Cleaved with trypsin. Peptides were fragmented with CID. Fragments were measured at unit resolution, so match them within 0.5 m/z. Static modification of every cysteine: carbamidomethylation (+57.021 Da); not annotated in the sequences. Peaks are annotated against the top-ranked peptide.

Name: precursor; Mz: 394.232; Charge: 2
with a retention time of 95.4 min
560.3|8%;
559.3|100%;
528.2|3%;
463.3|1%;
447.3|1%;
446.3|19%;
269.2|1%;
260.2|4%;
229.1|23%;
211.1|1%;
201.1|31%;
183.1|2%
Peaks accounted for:
ion	m/z
a2	201.1
b2-H2O	211.1
b2	229.1
y2	260.2
y4	446.3
y4 13C	447.3
b5	528.2
y5	559.3
y5 13C	560.3
Best match: DIIADLK (0.50); or DLIADLK (0.50)
Precursor neutral mass: 786.449 Da